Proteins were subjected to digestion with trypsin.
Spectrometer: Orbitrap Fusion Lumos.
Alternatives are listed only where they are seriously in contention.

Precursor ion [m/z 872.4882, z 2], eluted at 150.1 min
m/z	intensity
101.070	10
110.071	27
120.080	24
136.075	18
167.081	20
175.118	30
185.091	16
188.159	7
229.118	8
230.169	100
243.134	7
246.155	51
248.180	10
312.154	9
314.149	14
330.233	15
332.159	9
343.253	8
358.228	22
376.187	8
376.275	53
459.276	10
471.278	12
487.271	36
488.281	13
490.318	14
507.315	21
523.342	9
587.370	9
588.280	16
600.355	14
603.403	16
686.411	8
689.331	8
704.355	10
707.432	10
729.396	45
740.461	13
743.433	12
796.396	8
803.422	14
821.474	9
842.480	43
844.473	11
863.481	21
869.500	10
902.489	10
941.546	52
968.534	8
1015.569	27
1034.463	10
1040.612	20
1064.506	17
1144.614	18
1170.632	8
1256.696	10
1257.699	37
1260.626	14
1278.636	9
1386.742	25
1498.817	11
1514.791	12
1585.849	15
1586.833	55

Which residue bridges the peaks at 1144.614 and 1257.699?
Spacing 113.085 -> leucine or isoleucine (L/I), residue mass 113.084.

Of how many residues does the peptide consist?
Residues: 13.

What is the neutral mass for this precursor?
Computed: 1742.962 Da. Method: (m/z − 1.00728) × 2.

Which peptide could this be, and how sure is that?
(+229.16)-QELELVVSELEAR (prob. 0.99)

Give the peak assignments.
{"101.070": "immonium Q", "175.118": "y1+", "230.169": "intact tag", "243.134": "internal-EL", "246.155": "y2+", "330.233": "a1+", "358.228": "b1+", "459.276": "a2+", "487.271": "b2+", "488.281": "y4+", "600.355": "b3+", "704.355": "y6+", "729.396": "b4+", "803.422": "y7+", "842.480": "b5+", "863.481": "precursor-H2O++", "902.489": "y8+", "941.546": "b6+", "1015.569": "y9+", "1040.612": "b7+", "1144.614": "y10+", "1256.696": "b9+", "1257.699": "y11+", "1386.742": "y12+", "1498.817": "b11+"}

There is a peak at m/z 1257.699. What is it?
m/z: 1257.699 | Ion: y11+ | Description: the last 11 residues (LELVVSELEAR), charge 1+

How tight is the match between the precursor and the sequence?
The deviation from the calculated m/z of 872.4881 is +0.1 ppm.

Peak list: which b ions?
b1, b2, b3, b4, b5, b6, b7, b9 and b11.

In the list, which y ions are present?
y1, y2, y4, y6, y7, y8, y9, y10, y11 and y12.